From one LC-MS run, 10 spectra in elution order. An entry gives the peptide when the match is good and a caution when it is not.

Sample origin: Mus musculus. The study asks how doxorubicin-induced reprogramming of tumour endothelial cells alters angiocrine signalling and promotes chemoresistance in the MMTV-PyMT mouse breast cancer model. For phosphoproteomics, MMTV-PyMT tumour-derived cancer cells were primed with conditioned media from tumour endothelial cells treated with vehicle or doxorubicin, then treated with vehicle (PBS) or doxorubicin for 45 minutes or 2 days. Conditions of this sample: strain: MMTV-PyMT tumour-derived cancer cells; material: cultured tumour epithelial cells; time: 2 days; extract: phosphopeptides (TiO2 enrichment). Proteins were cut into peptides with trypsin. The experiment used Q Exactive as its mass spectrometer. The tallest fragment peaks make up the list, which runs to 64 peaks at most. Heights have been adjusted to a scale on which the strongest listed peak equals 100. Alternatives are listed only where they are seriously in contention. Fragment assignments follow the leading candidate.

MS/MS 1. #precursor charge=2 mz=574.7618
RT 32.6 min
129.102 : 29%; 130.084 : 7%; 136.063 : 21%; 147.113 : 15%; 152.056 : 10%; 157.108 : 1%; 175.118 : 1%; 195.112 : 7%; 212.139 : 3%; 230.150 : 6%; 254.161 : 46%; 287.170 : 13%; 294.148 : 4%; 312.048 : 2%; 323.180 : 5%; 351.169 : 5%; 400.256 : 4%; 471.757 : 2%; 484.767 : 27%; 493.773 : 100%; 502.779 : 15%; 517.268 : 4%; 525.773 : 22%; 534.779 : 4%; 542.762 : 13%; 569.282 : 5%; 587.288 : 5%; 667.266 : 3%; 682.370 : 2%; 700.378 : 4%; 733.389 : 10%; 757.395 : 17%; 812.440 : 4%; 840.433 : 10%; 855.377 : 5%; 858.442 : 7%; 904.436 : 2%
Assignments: 147.113 (y1+ +K), 294.148 (y2+ +M(+15.99)), 351.169 (y3+ +G), 254.161 (b2+ +RP), 855.377 (b7+), 129.102 (y1-H2O+), 130.084 (y1-NH3+), 230.150 (y2-CH4SO+), 287.170 (y3-CH4SO+), 400.256 (y4-CH4SO+), 323.180 (b3-H3PO4+), 587.288 (b5-H3PO4+), 667.266 (b5-H2O+), 700.378 (b6-H3PO4+), 757.395 (b7-H3PO4+), 904.436 (b8-H3PO4+), 525.773 (p-H3PO4++), 542.762 (p-CH4SO++)
Match: RPS(+79.97)YTLGM(+15.99)K
Posterior probability: 90%
Alternative assignments: RPSYT(+79.97)LGM(+15.99)K (10%)
The peaks do not settle the modification site.
Modifications: phosphorylation on S3 and oxidation on M8 | Chemical formula: C46H78N13O17PS | Calculated mass: 1147.5097 Da | Bonds covered: 4 of 8 | Measured neutral mass: 1147.509 Da

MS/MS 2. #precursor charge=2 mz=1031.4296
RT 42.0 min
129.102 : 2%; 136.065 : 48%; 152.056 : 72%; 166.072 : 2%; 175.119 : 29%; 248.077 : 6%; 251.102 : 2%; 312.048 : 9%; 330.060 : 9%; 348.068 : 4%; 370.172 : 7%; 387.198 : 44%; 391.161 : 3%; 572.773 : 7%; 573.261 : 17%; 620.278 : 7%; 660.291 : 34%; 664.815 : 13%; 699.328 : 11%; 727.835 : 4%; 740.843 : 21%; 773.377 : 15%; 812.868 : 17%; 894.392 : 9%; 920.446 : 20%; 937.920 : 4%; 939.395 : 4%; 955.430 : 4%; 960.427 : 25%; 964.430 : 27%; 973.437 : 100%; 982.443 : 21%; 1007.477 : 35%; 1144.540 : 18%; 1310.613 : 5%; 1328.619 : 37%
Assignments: 175.119 (y1+ +R), 387.198 (y3+ +PD), 573.261 (y5+ +GE), 660.291 (y6+ +S), 773.377 (y7+ +I), 920.446 (y8+ +F), 1007.477 (y9+ +S), 1144.540 (y10+ +H), 572.773 (y10++), 1328.619 (y12+ +PS), 664.815 (y12++), 370.172 (y3-NH3+), 1310.613 (y12-H2O+), 699.328 (y13-H3PO4++), 391.161 (b4-H2O+), 982.443 (p-H3PO4++), 251.102 (internal-SY)
Match: ASYSGTS(+79.97)PSHSFISGEPDR
Posterior probability: 95%
Modifications: phosphorylation on S7 | Chemical formula: C84H125N24O35P | Calculated mass: 2060.8477 Da | Bonds covered: 9 of 18 | Measured neutral mass: 2060.845 Da

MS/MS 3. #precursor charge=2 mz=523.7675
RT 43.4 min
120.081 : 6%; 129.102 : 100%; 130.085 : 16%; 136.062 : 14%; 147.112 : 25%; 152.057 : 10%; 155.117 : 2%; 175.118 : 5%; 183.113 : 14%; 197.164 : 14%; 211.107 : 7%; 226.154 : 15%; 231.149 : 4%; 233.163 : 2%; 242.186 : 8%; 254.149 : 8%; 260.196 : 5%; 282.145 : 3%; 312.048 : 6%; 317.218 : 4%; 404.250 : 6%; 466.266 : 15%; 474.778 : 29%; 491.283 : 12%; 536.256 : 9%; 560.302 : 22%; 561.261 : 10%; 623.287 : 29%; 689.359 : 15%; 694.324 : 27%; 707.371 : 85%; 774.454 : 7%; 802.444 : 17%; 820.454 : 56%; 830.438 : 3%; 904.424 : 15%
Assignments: 147.112 (y1+ +K), 260.196 (y2+ +L), 317.218 (y3+ +G), 404.250 (y4+ +S), 491.283 (y5+ +S), 242.186 (b2+ +KL), 129.102 (y1-H2O+), 130.085 (y1-NH3+), 560.302 (y6-H3PO4+), 707.371 (y7-H3PO4+), 820.454 (y8-H3PO4+), 689.359 (b7-H3PO4+), 802.444 (b8-H3PO4+), 474.778 (p-H3PO4++), 120.081 (imm. F)
Match: KLFS(+79.97)SSGLK
Posterior probability: 95%
Modifications: phosphorylation on S4 | Chemical formula: C44H76N11O16P | Calculated mass: 1045.5209 Da | Bonds covered: 6 of 8 | Measured neutral mass: 1045.520 Da

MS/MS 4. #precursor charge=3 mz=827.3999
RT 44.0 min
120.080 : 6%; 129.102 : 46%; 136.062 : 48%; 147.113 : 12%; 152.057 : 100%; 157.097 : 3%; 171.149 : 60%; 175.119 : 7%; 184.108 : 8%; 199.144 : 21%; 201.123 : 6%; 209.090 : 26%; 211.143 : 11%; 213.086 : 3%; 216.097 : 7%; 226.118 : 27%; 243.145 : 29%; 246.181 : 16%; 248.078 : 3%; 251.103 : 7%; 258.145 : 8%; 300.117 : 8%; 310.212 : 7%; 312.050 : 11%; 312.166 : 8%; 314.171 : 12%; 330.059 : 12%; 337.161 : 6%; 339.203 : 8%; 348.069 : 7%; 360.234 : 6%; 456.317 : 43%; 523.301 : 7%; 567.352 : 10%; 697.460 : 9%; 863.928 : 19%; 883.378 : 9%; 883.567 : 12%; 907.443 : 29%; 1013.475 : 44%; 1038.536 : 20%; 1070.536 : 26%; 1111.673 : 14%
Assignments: 147.113 (y1+ +K), 246.181 (y2+ +V), 456.317 (y4+ +PI), 697.460 (y6+ +IQ), 883.567 (y8+ +SV), 1111.673 (y10+ +DL), 243.145 (b2+ +NK), 129.102 (y1-H2O+), 567.352 (y5-NH3+), 1070.536 (y21-H3PO4++), 226.118 (b2-NH3+), 312.166 (b3-H3PO4+), 310.212 (internal-PIV), 339.203 (internal-IQP)
Match: NKS(+79.97)TSSAM(+15.99)GGSHQDLSVIQPIVK
Posterior probability: 30%
Alternative assignments: NKSTSSAM(+15.99)GGS(+79.97)HQDLSVIQPIVK (20%); NKSTS(+79.97)SAM(+15.99)GGSHQDLSVIQPIVK (15%); NKSTSS(+79.97)AM(+15.99)GGSHQDLSVIQPIVK (15%)
The peaks do not settle the modification site.
Measured neutral mass: 2479.178 Da

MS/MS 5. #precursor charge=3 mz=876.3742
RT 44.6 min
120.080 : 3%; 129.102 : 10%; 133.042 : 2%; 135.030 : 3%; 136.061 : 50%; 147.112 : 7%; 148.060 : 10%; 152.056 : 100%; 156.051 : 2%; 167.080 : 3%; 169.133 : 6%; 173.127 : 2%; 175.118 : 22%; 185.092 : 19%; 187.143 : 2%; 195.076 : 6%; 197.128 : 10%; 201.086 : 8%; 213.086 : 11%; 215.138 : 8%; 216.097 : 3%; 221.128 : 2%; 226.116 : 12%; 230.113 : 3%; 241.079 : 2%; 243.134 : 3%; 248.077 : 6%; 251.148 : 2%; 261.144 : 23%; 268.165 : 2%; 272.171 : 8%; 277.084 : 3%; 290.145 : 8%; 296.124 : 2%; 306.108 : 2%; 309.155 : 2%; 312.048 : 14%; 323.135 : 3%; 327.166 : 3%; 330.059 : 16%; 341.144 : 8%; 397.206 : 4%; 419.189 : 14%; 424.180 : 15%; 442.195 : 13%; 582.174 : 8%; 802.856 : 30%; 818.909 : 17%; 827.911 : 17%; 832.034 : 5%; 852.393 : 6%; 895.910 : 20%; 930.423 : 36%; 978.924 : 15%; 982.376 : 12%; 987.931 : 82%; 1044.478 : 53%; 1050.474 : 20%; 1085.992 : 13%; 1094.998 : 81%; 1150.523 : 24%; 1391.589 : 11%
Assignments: 175.118 (y1+ +R), 290.145 (y2+ +D), 419.189 (y3+ +E), 1050.474 (y9+), 1391.589 (y12+ +PED), 802.856 (y14++ +GR), 852.393 (y15++ +V), 895.910 (y16++ +S), 213.086 (b2+ +DP), 341.144 (b3+ +Q), 442.195 (b4+ +T), 930.423 (y17-H3PO4++), 987.931 (y18-H3PO4++), 1044.478 (y19-H3PO4++), 1094.998 (y20-H3PO4++), 195.076 (b2-H2O+), 323.135 (b3-H2O+), 424.180 (b4-H2O+), 185.092 (a2+), 187.143 (internal-TL-CO), 197.128 (internal-TL-H2O), 215.138 (internal-TL), 226.116 (internal-PQ), 230.113 (internal-QT), 309.155 (internal-PQT-H2O), 327.166 (internal-PQT)
Match: DPQTLDS(+79.97)SVGRPEDSSLTQDEDR
Posterior probability: 95%
Modifications: phosphorylation on S7 | Chemical formula: C101H164N31O49P | Calculated mass: 2626.1032 Da | Bonds covered: 11 of 22 | Measured neutral mass: 2626.101 Da

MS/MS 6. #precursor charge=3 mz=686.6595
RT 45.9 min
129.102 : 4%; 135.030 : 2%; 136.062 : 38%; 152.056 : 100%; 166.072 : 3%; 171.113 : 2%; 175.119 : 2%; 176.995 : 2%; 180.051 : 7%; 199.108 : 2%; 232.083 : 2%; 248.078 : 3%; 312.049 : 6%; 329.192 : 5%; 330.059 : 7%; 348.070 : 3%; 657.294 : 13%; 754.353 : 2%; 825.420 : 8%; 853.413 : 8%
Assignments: 175.119 (y1+ +R), 329.192 (y3+ +PG), 657.294 (b6+), 754.353 (b7+ +P), 853.413 (b8+ +V), 825.420 (a8+)
Match: RAGEQDPVPTPAELTS(+79.97)PGR
Posterior probability: 65%
Alternative assignments: RAGEQDPVPT(+79.97)PAELTSPGR (20%); RAGEQDPVPTPAELT(+79.97)SPGR (10%)
The peaks do not settle the modification site.
Measured neutral mass: 2056.957 Da

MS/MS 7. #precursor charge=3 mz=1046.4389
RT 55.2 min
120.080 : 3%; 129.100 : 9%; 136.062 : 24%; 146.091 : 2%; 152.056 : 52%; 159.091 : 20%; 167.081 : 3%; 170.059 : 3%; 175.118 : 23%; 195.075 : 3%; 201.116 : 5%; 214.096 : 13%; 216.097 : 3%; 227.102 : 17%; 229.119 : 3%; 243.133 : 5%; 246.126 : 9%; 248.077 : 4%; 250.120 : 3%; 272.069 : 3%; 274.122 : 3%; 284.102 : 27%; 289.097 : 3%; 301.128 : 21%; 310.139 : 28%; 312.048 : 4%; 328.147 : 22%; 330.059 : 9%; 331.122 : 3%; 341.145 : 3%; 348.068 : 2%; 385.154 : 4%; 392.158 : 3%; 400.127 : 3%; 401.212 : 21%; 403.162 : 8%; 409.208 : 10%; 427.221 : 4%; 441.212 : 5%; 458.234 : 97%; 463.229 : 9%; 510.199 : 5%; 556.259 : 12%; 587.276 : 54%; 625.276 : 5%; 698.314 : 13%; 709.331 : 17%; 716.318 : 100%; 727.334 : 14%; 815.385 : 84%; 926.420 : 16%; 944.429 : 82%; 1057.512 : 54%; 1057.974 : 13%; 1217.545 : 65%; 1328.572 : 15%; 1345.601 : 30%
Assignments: 175.118 (y1+ +R), 401.212 (y3+ +PE), 458.234 (y4+ +G), 587.276 (y5+ +E), 716.318 (y6+ +E), 815.385 (y7+ +V), 944.429 (y8+ +E), 1057.512 (y9+ +L), 1217.545 (y10+ +C(+57.02)), 1345.601 (y11+ +Q), 1057.974 (y19++), 301.128 (b2+ +WN), 727.334 (b6+), 441.212 (y4-NH3+), 698.314 (y6-H2O+), 926.420 (y8-H2O+), 1328.572 (y11-NH3+), 284.102 (b2-NH3+), 510.199 (b4-NH3+), 709.331 (b6-H2O+), 216.097 (internal-SQ), 227.102 (internal-PE), 229.119 (internal-VE), 243.133 (internal-LE), 246.126 (internal-C(+57.02)L-CO), 274.122 (internal-C(+57.02)L), 289.097 (internal-QC(+57.02)), 310.139 (internal-PET-H2O), 328.147 (internal-PET), 331.122 (internal-DSQ), 341.145 (internal-NPE), 385.154 (internal-C(+57.02)LE-H2O), 403.162 (internal-C(+57.02)LE), 556.259 (internal-PETVE), 159.091 (imm. W)
Match: WNPETVES(+79.97)PGGVEDSQQC(+57.02)LEVEEGPER
Posterior probability: 95%
Modifications: phosphorylation on S8 and carbamidomethylation on C18 | Chemical formula: C127H194N35O54PS | Calculated mass: 3136.2969 Da | Bonds covered: 13 of 26 | Measured neutral mass: 3136.295 Da

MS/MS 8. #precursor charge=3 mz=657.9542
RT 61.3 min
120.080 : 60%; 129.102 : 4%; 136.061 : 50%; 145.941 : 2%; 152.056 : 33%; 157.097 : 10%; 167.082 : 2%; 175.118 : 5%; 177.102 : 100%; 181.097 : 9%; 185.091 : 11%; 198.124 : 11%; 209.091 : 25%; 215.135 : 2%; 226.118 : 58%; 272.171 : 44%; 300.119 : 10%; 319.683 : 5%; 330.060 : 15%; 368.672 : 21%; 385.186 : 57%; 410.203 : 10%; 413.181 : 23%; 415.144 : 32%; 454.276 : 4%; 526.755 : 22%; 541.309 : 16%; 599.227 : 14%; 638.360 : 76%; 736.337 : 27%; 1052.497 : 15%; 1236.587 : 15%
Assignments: 175.118 (y1+ +R), 272.171 (y2+ +P), 736.337 (y6+), 368.672 (y6++), 209.091 (b2+ +(-17.03)-QP), 413.181 (b4+ +GF), 454.276 (y4-H3PO4+), 541.309 (y5-H3PO4+), 638.360 (y6-H3PO4+), 319.683 (y6-H3PO4++), 1052.497 (y10-H3PO4+), 526.755 (y10-H3PO4++), 1236.587 (y12-H3PO4+), 181.097 (a2+), 385.186 (a4+), 157.097 (internal-PS-CO), 167.082 (internal-PS-H2O), 185.091 (internal-PS), 198.124 (internal-PQ-CO), 226.118 (internal-PQ), 300.119 (internal-PSD), 410.203 (internal-PQPS), 415.144 (internal-PSDD), 599.227 (internal-PSPSDD), 120.080 (imm. F)
Match: (-17.03)-QPGFPQPSPSDDPSLS(+79.97)PR
Posterior probability: 98%
Modifications: cyclisation to pyroglutamate on the N-terminus and phosphorylation on S16 | Chemical formula: C83H123N22O32P | Calculated mass: 1970.8411 Da | Bonds covered: 5 of 17 | Measured neutral mass: 1970.841 Da

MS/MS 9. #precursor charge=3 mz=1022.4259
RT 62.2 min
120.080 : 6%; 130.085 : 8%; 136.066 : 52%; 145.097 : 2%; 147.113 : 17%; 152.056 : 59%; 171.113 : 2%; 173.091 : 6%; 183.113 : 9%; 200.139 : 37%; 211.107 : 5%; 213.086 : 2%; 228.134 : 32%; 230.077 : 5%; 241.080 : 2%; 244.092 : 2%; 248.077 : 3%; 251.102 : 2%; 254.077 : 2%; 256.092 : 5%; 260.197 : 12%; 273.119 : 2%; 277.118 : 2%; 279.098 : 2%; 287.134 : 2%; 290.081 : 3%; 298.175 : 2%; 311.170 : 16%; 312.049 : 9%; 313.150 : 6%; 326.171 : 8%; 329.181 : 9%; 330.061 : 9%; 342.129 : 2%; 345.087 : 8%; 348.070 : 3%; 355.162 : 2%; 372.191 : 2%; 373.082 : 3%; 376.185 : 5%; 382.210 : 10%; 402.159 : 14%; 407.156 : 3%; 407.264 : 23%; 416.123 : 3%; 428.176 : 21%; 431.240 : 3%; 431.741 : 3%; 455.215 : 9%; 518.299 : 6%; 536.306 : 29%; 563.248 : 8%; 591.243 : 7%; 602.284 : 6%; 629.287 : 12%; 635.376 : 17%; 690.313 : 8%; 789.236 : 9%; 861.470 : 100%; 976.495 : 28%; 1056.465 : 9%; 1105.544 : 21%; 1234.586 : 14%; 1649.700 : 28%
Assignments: 147.113 (y1+ +K), 260.197 (y2+ +L), 407.264 (y3+ +F), 536.306 (y4+ +E), 635.376 (y5+ +V), 861.470 (y7+ +PE), 431.240 (y7++), 976.495 (y8+ +D), 1105.544 (y9+ +E), 1234.586 (y10+ +E), 228.134 (b2+ +NL), 329.181 (b3+ +T), 629.287 (b6+ +AND), 1056.465 (b10+), 130.085 (y1-NH3+), 518.299 (y4-H2O+), 1649.700 (y14-H3PO4+), 211.107 (b2-NH3+), 311.170 (b3-H2O+), 382.210 (b4-H2O+), 200.139 (a2+), 145.097 (internal-TA-CO), 171.113 (internal-VA), 173.091 (internal-TA), 213.086 (internal-DP), 230.077 (internal-ND), 244.092 (internal-QD), 251.102 (internal-DY-CO), 277.118 (internal-EF), 279.098 (internal-DY), 287.134 (internal-TAN), 290.081 (internal-C(+57.02)E), 313.150 (internal-PSQ), 326.171 (internal-PEV), 342.129 (internal-EDP), 376.185 (internal-VEF), 402.159 (internal-TAND), 407.156 (internal-QDY), 428.176 (internal-DPSQ), 455.215 (internal-PEVE), 591.243 (internal-PSQDY), 602.284 (internal-PEVEF), 690.313 (internal-PSQDYV), 120.080 (imm. F)
Match: NLTANDPSQDYVAS(+79.97)DC(+57.02)EEDPEVEFLK
Posterior probability: 95%
Modifications: phosphorylation on S14 and carbamidomethylation on C16 | Chemical formula: C126H190N31O54PS | Calculated mass: 3064.2533 Da | Bonds covered: 13 of 25 | Measured neutral mass: 3064.256 Da

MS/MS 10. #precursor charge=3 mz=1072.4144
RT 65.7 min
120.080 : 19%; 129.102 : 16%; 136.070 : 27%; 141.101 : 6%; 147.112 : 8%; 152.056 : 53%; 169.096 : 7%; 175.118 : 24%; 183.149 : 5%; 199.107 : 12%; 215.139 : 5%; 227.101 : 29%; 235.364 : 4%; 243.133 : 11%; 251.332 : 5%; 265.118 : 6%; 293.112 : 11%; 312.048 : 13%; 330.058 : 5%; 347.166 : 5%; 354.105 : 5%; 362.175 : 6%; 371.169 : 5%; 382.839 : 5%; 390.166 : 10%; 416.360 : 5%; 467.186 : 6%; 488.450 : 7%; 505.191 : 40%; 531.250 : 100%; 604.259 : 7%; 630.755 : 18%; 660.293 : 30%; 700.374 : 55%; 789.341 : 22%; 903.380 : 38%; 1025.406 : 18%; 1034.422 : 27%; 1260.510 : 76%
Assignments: 175.118 (y1+ +R), 347.166 (y3+ +GD), 531.250 (y5+ +PS), 660.293 (y6+ +E), 789.341 (y7+ +E), 903.380 (y8+ +N), 1034.422 (y9+ +M), 1260.510 (y11+ +PE), 630.755 (y11++), 293.112 (b2+ +YE), 1025.406 (b8+), 265.118 (a2+), 141.101 (internal-PA-CO), 169.096 (internal-PA), 199.107 (internal-EP-CO), 227.101 (internal-EP), 390.166 (internal-PEY), 505.191 (internal-PEYD), 604.259 (internal-PEYDV), 120.080 (imm. F)
Match: YEEPEYDVPAFGFDS(+79.97)EPEMNEEPSGDR
Posterior probability: 90%
Modifications: phosphorylation on S15 | Chemical formula: C136H188N31O56PS | Calculated mass: 3214.2275 Da | Bonds covered: 10 of 26 | Measured neutral mass: 3214.221 Da